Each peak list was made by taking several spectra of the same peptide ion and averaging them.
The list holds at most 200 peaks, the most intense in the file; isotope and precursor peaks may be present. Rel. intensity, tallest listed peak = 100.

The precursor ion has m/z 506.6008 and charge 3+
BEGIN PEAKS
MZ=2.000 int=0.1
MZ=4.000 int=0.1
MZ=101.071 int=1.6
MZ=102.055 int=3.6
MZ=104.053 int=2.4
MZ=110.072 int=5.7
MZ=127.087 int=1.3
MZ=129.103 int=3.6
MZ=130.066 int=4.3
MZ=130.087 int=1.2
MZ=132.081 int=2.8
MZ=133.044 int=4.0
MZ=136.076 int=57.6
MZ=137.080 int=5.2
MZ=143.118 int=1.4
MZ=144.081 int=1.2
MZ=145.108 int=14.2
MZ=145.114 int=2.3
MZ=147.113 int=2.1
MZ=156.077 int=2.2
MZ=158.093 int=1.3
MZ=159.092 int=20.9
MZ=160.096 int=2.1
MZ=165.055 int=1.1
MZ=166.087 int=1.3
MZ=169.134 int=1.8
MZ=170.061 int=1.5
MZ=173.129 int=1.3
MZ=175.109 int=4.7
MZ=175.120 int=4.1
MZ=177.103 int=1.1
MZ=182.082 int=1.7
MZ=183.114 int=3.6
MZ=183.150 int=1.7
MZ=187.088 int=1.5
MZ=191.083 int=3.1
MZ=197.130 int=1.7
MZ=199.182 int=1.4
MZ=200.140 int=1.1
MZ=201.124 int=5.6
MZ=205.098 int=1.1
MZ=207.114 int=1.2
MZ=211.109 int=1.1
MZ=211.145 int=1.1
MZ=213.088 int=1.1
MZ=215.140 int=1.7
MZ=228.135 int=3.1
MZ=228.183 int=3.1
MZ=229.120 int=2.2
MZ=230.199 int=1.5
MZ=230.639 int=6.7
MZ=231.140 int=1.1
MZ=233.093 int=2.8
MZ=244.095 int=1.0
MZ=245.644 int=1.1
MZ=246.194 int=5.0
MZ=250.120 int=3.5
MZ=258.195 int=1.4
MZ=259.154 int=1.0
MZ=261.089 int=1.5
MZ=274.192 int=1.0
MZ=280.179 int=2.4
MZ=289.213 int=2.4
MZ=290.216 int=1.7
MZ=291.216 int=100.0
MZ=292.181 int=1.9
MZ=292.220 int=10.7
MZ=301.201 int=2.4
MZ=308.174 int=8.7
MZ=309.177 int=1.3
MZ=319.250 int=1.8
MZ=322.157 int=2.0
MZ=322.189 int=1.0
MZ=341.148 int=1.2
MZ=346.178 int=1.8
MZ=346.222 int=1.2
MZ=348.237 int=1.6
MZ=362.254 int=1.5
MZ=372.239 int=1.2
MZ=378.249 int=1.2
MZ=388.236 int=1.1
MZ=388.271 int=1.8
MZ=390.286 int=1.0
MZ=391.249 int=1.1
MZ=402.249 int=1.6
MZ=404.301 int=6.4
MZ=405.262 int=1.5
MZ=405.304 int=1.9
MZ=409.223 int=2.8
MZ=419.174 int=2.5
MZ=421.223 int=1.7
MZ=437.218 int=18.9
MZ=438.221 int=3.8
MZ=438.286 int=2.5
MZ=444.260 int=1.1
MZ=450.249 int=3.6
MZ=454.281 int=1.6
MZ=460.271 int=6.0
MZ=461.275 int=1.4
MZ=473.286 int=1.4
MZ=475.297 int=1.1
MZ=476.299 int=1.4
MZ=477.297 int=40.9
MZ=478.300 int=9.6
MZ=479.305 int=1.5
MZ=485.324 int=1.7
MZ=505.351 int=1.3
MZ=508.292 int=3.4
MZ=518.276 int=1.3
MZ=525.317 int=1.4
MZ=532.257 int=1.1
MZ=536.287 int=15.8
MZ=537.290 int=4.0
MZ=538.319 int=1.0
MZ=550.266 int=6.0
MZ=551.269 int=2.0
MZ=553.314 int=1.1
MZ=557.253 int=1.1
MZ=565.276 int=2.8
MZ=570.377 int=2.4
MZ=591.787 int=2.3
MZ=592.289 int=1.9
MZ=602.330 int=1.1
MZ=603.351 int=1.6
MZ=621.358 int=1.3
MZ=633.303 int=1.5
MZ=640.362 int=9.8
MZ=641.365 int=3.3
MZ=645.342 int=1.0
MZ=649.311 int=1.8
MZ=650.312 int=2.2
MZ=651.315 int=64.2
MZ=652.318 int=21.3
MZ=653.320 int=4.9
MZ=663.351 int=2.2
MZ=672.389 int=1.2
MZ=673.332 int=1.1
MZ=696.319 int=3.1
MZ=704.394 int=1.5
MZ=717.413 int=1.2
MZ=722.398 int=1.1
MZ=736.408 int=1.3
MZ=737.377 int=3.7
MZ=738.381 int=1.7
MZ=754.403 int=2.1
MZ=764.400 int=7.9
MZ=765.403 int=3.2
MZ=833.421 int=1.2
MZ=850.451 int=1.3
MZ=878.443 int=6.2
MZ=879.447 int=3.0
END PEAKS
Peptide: [+144.1021]-YEVDLNYWK[+144.1021]
Assignment confidence: 0.99
Not ruled out: none in contention
PTMs: an iTRAQ 4-plex tag on the N-terminus and an iTRAQ 4-plex tag on K9
Molecular formula: C67[13C]6H104N14[15N]2O19
Intensity explained: 71%
Cleavages seen: 8 of 8
Residues whose order the peaks leave open: none
Fragment annotation:
* 102.06 = imm(E)
* 136.08 = imm(Y)
* 137.08 = imm(Y) 13C
* 145.11 = intact tag
* 159.09 = imm(W)
* 160.10 = imm(W) 13C
* 200.14 = int. LN-CO
* 201.12 = int. EV-CO
* 211.11 = int. EV-H2O
* 228.14 = int. LN
* 229.12 = int. EV
* 230.64 = y2-NH3^2
* 231.14 = y2-NH3^2 13C
* 274.19 = y1-NH3
* 280.18 = a1
* 291.22 = y1
* 292.22 = y1 13C
* 308.17 = b1
* 309.18 = b1 13C
* 409.22 = a2
* 437.22 = b2
* 438.22 = b2 13C
* 460.27 = y2-NH3
* 461.28 = y2-NH3 13C
* 477.30 = y2
* 478.30 = y2 13C
* 479.31 = y2 13C2
* 508.29 = a3
* 518.28 = b3-H2O
* 536.29 = b3
* 537.29 = b3 13C
* 633.30 = b4-H2O
* 640.36 = y3
* 641.37 = y3 13C
* 651.32 = b4
* 652.32 = b4 13C
* 653.32 = b4 13C2
* 736.41 = a5
* 737.38 = y4-NH3
* 738.38 = y4-NH3 13C
* 754.40 = y4
* 764.40 = b5
* 765.40 = b5 13C
* 850.45 = a6
* 878.44 = b6
* 879.45 = b6 13C

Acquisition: Sample species: Plasmodium falciparum. Fragmentation used: HCD.